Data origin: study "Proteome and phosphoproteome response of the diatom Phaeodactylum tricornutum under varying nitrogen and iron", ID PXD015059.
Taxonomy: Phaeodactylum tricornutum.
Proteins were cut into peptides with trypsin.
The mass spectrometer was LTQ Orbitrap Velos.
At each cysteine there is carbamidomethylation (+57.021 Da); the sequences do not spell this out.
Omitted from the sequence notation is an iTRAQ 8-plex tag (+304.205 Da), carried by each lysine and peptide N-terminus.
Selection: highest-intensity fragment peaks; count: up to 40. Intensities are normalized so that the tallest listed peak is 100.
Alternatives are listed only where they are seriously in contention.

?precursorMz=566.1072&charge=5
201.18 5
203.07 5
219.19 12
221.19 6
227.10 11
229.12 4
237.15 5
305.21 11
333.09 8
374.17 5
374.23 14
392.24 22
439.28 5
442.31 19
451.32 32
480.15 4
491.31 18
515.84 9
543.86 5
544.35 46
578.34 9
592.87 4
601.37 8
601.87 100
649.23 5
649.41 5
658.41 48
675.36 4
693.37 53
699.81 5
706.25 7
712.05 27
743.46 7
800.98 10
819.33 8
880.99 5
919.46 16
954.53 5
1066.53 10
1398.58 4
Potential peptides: {"SVSDPEFCDGLIDGFKK": "confident, 99%"}
Modifications: only the fixed ones
Monoisotopic mass: 2825.5038 Da
Mass error: -1.5 ppm
Share of listed intensity explained: 87%
Cleavages seen: 14 of 16
Protein's organism: Phaeodactylum tricornutum
Fragment assignments:
201.18 5 = unassigned
203.07 5 = internal SD
219.19 12 = unassigned
221.19 6 = unassigned
227.10 11 = internal PE
229.12 4 = internal ID
237.15 5 = unassigned
305.21 11 = tag ion
333.09 8 = internal CDG
374.17 5 = internal PEF
374.23 14 = unassigned
392.24 22 = b1
439.28 5 = y6+++
442.31 19 = y2++
451.32 32 = y1
480.15 4 = internal FCDG
491.31 18 = b2
515.84 9 = y3++
543.86 5 = unassigned
544.35 46 = y4++
578.34 9 = b3
592.87 4 = y5-H2O++
601.37 8 = unassigned
601.87 100 = y5++
649.23 5 = unassigned
649.41 5 = y6-H2O++
658.41 48 = y6++
675.36 4 = b4-H2O
693.37 53 = b4
699.81 5 = unassigned
706.25 7 = internal PEFCDG
712.05 27 = y13+++
743.46 7 = y8++
800.98 10 = y9++
819.33 8 = unassigned
880.99 5 = y10++
919.46 16 = b6
954.53 5 = y11++
1066.53 10 = b7
1398.58 4 = unassigned